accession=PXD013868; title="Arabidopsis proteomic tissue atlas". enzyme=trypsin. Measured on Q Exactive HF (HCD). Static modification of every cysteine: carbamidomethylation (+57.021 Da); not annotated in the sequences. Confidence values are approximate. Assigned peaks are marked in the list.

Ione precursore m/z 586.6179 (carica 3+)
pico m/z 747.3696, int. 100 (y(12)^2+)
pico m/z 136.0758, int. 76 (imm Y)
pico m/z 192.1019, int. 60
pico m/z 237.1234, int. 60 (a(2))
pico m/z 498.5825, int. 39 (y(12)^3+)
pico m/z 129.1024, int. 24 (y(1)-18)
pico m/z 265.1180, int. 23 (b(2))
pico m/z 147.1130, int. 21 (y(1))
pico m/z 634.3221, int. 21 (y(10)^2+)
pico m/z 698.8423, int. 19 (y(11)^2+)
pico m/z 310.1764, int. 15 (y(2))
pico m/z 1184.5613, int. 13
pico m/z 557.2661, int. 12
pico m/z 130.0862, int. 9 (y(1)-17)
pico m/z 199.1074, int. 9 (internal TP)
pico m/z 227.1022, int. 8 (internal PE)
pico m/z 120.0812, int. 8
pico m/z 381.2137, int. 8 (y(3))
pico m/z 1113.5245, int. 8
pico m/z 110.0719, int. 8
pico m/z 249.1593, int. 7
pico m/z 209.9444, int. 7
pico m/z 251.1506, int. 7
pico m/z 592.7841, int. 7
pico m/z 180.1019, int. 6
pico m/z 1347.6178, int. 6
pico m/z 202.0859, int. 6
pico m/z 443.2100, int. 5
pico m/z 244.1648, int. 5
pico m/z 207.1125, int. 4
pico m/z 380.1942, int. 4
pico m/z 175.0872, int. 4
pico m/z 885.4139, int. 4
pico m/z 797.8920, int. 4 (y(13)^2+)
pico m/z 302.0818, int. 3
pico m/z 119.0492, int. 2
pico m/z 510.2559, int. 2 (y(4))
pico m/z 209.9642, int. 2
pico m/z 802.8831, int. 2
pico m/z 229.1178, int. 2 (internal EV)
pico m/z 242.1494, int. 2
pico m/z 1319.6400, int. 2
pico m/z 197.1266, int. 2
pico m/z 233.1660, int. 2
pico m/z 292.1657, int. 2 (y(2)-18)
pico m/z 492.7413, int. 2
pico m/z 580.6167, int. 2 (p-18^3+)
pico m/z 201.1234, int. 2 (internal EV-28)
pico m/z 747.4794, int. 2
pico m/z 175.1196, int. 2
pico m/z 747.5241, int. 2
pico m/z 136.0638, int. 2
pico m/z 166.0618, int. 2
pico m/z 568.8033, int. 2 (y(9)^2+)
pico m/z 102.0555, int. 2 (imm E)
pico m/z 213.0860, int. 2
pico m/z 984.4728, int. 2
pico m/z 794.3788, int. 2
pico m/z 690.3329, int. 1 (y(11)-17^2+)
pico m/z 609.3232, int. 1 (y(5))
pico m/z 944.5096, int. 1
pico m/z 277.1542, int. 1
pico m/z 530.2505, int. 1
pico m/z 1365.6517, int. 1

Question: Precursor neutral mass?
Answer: With 1.00728 as the proton mass, (m/z − 1.00728) × 3 = 1756.832 Da.

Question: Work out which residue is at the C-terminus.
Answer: K (lysine).

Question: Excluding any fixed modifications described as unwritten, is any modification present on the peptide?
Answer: Negative.

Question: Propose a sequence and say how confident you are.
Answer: YTPEMLREEVEAYK
How sure: 99%